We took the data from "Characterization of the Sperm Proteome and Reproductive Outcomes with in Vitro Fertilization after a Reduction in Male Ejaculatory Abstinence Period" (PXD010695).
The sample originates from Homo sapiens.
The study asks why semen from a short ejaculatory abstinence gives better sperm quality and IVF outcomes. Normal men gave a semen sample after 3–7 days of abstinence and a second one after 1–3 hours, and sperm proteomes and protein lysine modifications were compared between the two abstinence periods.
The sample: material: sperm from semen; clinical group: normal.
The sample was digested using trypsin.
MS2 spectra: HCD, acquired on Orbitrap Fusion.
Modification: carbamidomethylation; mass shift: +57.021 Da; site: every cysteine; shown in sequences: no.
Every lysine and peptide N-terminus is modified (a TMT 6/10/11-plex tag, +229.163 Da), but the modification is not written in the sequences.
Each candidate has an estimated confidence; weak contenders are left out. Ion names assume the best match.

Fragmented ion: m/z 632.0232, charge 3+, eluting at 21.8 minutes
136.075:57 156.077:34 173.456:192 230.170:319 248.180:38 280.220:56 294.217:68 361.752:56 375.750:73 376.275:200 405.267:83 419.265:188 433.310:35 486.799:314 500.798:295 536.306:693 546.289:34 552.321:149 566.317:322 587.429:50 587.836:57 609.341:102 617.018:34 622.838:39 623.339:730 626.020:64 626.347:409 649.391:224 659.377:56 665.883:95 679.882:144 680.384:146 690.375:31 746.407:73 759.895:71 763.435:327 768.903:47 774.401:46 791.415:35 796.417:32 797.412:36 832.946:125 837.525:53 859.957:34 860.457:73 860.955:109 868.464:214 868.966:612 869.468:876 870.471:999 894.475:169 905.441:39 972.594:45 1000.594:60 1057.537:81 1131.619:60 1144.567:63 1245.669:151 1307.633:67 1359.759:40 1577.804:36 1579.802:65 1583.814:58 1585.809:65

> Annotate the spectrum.
immonium Y (136.075); whole tag (230.170); b1(2+) (294.217); b2(2+) (375.750); y1 (376.275); b3(2+) (419.265); b4(2+) (500.798); y2 (536.306); b5(2+) (566.317); b1 (587.429); b6(2+) (623.339); parent-H2O(3+) (626.020); parent-NH3(3+) (626.347); y3 (649.391); b7(2+) (679.882); b7(2+)+i (680.384); y4-NH3 (746.407); b8(2+) (759.895); y4 (763.435); b3 (837.525); y5 (894.475); a4 (972.594); b4 (1000.594); y6 (1057.537); b5 (1131.619); y7 (1144.567); b6 (1245.669); y8 (1307.633)

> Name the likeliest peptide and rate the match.
KYSYMNICK - very strong

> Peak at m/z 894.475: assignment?
Assignment for m/z 894.475: y5, i.e. the last 5 residues (MNICK), charge 1+.